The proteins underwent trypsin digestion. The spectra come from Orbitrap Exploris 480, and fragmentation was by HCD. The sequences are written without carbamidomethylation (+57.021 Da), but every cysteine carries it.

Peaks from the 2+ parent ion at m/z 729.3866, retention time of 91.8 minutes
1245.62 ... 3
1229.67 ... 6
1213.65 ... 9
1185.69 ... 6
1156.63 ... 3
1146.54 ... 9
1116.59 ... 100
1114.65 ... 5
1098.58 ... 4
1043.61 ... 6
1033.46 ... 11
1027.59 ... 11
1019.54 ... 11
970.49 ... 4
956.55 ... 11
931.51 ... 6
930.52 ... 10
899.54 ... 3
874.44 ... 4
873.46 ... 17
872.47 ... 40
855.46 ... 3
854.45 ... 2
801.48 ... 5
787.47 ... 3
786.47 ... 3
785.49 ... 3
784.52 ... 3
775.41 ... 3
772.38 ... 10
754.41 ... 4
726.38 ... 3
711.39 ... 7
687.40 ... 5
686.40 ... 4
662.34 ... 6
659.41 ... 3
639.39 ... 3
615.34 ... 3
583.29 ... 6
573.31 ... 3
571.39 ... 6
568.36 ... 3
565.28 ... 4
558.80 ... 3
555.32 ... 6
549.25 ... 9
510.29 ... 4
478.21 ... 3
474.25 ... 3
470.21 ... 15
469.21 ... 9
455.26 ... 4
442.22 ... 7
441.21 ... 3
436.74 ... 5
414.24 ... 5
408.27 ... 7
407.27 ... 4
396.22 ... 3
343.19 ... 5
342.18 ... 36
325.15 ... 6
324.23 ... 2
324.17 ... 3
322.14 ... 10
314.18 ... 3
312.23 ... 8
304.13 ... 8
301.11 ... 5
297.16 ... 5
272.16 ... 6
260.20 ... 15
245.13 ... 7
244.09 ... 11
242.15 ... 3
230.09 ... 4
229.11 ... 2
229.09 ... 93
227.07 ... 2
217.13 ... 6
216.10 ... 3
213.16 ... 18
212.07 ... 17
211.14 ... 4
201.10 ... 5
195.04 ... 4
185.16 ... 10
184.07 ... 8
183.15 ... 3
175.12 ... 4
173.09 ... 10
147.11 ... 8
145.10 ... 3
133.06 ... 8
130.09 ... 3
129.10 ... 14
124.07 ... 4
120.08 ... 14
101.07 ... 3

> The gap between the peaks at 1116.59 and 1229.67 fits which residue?
The gap comes to 113.08. The residue that fits is leucine or isoleucine (L/I), residue mass 113.08.

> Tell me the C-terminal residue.
The residue is lysine (K).

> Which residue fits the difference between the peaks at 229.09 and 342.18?
The step is 113.09; leucine or isoleucine (L/I) has residue mass 113.08 and matches it.

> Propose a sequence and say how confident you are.
NNLPFPLIADTDK (prob. 99%)

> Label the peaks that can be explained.
imm F 120.08; y1-H2O+ 129.10; y1-NH3+ 130.09; y1+ 147.11; int(LP-CO) 183.15; a2+ 201.10; int(LP) 211.14; b2-NH3+ 212.07; int(PF-CO) 217.13; b2+ 229.09; int(PF) 245.13; a3+ 314.18; b3-H2O+ 324.17; int(PLI) 324.23; b3-NH3+ 325.15; b3+ 342.18; y8++ 436.74; int(LPFP) 455.26; y4+ 478.21; y5+ 549.25; y10++ 558.80; y11++ 615.34; int(PFPLIA) 639.39; y6+ 662.34; y8-H2O+ 854.45; y8+ 872.47; y9+ 1019.54; y10-H2O+ 1098.58; y10+ 1116.59; y11+ 1229.67
Another precursor seems to contribute: TAVAAIEAAGGSVVKL (2+, m/z 728.92): b2+ 173.09; y2+ 260.20; b3+ 272.16; b5+ 414.24; y7+ 659.41; y9+ 801.48; b10+ 855.46; y10+ 930.52; y11+ 1043.61; y12+ 1114.65; y13+ 1185.69